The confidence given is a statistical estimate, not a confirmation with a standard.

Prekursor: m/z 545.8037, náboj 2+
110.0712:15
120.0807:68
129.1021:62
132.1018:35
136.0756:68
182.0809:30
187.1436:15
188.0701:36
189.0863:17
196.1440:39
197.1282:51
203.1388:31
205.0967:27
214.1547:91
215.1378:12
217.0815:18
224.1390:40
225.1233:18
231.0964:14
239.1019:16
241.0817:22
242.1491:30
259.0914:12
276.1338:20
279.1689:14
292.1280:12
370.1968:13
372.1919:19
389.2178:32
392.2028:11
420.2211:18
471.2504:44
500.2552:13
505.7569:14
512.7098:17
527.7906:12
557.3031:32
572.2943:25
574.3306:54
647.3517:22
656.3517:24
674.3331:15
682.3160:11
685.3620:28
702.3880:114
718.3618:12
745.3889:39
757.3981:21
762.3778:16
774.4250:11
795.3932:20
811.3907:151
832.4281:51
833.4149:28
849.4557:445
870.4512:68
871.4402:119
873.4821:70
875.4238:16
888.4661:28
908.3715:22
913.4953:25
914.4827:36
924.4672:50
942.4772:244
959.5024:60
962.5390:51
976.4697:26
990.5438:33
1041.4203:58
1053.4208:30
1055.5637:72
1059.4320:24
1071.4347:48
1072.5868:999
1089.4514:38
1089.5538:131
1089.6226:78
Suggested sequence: QLFQRTNAL
How sure: 99%
Modified residues: none; Formula: C48H79N15O14; Calculated monoisotopic mass: 1089.5931 Da; Matched intensity: 40%; Source protein: Pumilio homolog 2 (PUM2, Q8TB72); Order taken from the database: R5-T6
Annotation:
- y1, 132.1018
- y2, 203.1388
- y5, 574.3306
- y6, 702.3880
- y7, 849.4557
- y8, 962.5390
- b2, 242.1491
- b3, 389.2178
- b6, 774.4250
- b7, 888.4661
- b8, 959.5024
- y5-NH3, 557.3031
- y6-NH3, 685.3620
- y7-NH3, 832.4281
- b2-H2O, 224.1390
- b2-NH3, 225.1233
- b3-NH3, 372.1919
- b5-NH3, 656.3517
- b6-NH3, 757.3981
- b7-H2O, 870.4512
- b7-NH3, 871.4402
- b8-NH3, 942.4772
- b8-H2O^2, 471.2504
- a2, 214.1547
- int(QRTN), 500.2552
- Imm-F, 120.0807
Probably mixed in: SEKSEIHLF (2+, m/z 545.28): b2 217.0815, y2 279.1689, b6 674.3331, y6 745.3889, b7 811.3907, y7 873.4821

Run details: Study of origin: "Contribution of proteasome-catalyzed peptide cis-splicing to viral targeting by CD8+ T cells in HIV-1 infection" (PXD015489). This one is from Homo sapiens. These are peptides measured without any protease digest. The experiment used Orbitrap Fusion Lumos as its mass spectrometer.